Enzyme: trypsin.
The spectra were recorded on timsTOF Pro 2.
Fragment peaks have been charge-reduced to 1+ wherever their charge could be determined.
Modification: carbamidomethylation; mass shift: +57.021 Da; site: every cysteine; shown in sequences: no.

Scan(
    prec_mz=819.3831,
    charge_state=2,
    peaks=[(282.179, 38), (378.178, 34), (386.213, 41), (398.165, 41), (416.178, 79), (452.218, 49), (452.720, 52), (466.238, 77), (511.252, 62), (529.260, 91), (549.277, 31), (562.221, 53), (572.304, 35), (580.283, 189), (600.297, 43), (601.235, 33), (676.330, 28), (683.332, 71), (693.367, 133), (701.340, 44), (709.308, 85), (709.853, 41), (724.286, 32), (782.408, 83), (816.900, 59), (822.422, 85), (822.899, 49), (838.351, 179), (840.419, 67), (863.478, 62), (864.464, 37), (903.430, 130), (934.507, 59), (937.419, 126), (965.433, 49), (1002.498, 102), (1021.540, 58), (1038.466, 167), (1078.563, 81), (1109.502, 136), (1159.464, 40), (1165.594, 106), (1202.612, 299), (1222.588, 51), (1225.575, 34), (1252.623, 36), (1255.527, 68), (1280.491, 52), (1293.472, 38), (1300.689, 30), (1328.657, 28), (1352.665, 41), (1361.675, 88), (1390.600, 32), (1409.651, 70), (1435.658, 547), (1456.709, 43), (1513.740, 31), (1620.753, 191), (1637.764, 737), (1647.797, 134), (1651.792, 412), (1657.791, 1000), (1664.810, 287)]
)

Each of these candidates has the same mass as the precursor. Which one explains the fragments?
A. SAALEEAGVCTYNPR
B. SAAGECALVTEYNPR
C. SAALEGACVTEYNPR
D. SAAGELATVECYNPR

D. The matched b and y ions number 2 for A, 5 for B, 6 for C and 12 for D.

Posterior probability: 0.99
Fragment matches:
y3: 386.21
b5-H2O: 398.17
b5: 416.18
b6-H2O: 511.25
b6: 529.26
y4: 549.28
a7: 572.30
b7: 600.30
b8-H2O: 683.33
b8: 701.34
y5: 709.31
b9-H2O: 782.41
y6: 838.35
y7: 937.42
y8: 1038.47
y9: 1109.50
y10: 1222.59
parent: 1637.76